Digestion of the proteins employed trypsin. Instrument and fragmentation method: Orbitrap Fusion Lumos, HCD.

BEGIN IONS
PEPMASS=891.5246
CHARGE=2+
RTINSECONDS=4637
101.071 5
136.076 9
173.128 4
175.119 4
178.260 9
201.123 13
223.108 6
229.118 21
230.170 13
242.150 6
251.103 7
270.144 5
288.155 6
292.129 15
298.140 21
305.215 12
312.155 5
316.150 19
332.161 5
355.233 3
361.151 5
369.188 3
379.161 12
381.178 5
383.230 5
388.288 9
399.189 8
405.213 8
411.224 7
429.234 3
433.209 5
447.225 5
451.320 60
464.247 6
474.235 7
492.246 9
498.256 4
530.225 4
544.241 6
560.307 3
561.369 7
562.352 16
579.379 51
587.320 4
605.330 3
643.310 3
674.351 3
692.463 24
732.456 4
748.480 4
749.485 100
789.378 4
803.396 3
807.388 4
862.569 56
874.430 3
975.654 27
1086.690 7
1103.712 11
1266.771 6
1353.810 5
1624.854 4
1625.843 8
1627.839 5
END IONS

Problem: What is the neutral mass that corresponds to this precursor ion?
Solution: 1781.035 Da; that is (m/z − 1.00728) times 2.

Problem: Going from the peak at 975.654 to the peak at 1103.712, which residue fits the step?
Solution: Gap of 128.058 observed, consistent with residue mass 128.059 for glutamine (Q).

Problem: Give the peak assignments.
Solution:
m/z 101.071: Imm-Q
m/z 136.076: Imm-Y
m/z 201.123: a2
m/z 223.108: int SY-28
m/z 229.118: b2
m/z 242.150: int QL
m/z 251.103: int SY
m/z 288.155: a3
m/z 292.129: int YQ
m/z 298.140: b3-18
m/z 305.215: cleaved tag
m/z 316.150: b3
m/z 355.233: int QLL
m/z 361.151: int SYQ-18
m/z 379.161: int SYQ
m/z 405.213: int YQL
m/z 411.224: b4-18
m/z 429.234: b4
m/z 451.320: y1
m/z 492.246: int LSYQ
m/z 498.256: b5-18
m/z 561.369: y2-18
m/z 562.352: y2-17
m/z 579.379: y2
m/z 692.463: y3
m/z 732.456: y4-17
m/z 749.485: y4
m/z 789.378: b7-18
m/z 807.388: b7
m/z 862.569: y5
m/z 975.654: y6
m/z 1086.690: y7-17
m/z 1103.712: y7
m/z 1266.771: y8
m/z 1353.810: y9

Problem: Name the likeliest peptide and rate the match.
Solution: {"VESLSYQLLGLQK[TMTpro]": 0.99}

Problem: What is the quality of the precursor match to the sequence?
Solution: By calculation the m/z is 891.5202, which means an error of +4.9 ppm.

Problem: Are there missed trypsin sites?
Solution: There are none.

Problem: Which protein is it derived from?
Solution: Lamin-B2 (Lmnb2, P21619), residues 292 to 304.

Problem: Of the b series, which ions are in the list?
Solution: b2, b3, b4 and b7.